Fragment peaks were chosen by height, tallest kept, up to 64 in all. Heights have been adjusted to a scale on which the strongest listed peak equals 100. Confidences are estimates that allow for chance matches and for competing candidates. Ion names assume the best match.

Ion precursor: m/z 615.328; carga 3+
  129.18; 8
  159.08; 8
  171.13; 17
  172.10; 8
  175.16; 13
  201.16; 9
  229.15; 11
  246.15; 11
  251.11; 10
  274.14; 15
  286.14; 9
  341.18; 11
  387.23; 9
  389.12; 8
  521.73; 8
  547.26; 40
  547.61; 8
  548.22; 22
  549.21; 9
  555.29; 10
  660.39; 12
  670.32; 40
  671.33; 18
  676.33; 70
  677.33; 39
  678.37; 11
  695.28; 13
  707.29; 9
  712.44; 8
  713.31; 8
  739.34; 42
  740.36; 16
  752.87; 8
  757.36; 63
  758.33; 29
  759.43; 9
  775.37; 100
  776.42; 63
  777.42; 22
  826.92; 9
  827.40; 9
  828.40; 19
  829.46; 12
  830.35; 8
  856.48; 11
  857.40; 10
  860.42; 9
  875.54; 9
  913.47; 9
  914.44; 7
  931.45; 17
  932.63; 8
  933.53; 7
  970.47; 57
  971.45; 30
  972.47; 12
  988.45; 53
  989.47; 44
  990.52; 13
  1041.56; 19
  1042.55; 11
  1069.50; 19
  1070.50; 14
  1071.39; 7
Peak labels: 175.16 is y(1)+, 274.14 is y(2)+, 387.23 is y(3)+, 547.26 is y(4)+, 676.33 is y(5)+, 775.37 is y(6)+, 931.45 is y(8)+, 988.45 is y(9)+, 555.29 is b(5)+, 670.32 is b(6)+, 757.36 is b(7)+, 913.47 is b(9)+, 970.47 is b(10)+, 1069.50 is b(11)+, 739.34 is b(7)-H2O+, 856.48 is b(8)+ or y(7)-H2O+, 671.33 is b(6)+ 13C, 677.33 is y(5)+ 13C, 776.42 is y(6)+ 13C, 932.63 is y(8)+ 13C, 971.45 is b(10)+ 13C, 1070.50 is b(11)+ 13C
ID: IRDLGDSVGGVVEC(cam)IVR - 99%
Monoisotopic mass: 1842.9622 Da; Matched intensity: 59%; Bonds covered: 12 of 16; Protein: Chorismate synthase (aroC, Q110N5); Location: 199-215; Protein's organism: Trichodesmium erythraeum; Precursor neutral mass: 1842.962 Da

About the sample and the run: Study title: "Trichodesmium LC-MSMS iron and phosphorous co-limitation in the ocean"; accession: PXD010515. The analysed material came from Trichodesmium erythraeum IMS101. Recorded for this sample: strain: IMS101. The protease here was trypsin. Instrument | Orbitrap Fusion. Fragment tolerance: 0.5 m/z.